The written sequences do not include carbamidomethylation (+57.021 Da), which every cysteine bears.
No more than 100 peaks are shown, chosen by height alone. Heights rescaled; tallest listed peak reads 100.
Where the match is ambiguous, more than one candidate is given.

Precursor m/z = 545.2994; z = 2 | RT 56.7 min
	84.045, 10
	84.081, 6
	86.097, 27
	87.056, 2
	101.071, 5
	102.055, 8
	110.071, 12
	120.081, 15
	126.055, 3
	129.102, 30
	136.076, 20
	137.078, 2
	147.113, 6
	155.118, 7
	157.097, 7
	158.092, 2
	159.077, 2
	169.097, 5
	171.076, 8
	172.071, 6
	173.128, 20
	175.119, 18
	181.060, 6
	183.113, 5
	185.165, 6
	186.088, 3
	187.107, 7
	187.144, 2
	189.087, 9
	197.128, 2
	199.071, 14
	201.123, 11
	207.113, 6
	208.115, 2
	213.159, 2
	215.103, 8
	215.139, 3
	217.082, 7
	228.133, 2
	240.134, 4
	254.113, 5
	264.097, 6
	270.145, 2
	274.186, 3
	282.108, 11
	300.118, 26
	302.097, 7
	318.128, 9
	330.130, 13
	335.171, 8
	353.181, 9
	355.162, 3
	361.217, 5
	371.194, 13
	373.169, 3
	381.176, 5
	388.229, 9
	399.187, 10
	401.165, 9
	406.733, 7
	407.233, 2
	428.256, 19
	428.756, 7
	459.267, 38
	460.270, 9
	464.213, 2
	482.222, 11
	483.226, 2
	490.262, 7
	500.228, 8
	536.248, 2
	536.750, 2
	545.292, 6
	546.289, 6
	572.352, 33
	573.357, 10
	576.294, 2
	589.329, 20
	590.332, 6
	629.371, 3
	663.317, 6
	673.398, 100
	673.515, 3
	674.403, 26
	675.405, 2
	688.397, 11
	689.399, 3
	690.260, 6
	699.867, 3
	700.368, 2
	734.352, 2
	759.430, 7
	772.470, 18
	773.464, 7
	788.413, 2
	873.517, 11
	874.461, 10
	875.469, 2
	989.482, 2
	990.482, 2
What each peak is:
immonium E-H2O: 84.045
immonium L/I: 86.097
immonium N: 87.056
a1: 102.055
y1-NH3: 158.092
internal TV-CO: 173.128
y1: 175.119
internal TV-H2O: 183.113
internal AN: 186.088
internal TL-CO: 187.144
a2: 189.087
internal TL-H2O: 197.128
b2-H2O: 199.071
internal TV: 201.123
internal TL: 215.139
b2: 217.082
y2: 274.186
b3-H2O: 300.118
b3: 318.128
y3: 388.229
b4-H2O: 399.187
y8-H2O²⁺: 428.256
y8-H2O²⁺+i: 428.756
y4: 459.267
y4+i: 460.270
b5-H2O: 500.228
y5: 572.352
y5+i: 573.357
y6: 673.398
y6+i: 674.403
y6+2i: 675.405
y7: 772.470
y8: 873.517
Putative peptide: ESTVTLANVR
ID confidence: 99%
PTMs: none
Molecular formula: C45H80N14O17
Monoisotopic mass: 1088.5826 Da
Bonds covered: 8 of 9
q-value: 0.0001
From protein: Sm domain-containing protein (NEMVEDRAFT_v1g81599, A7RHB0)
Position in protein: 33-42
Precursor neutral mass: 1088.584 Da

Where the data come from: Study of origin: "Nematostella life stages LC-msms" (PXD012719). The analysed material came from Nematostella vectensis. Cleavage enzyme: trypsin. Instrument: Q Exactive (fragmentation by HCD).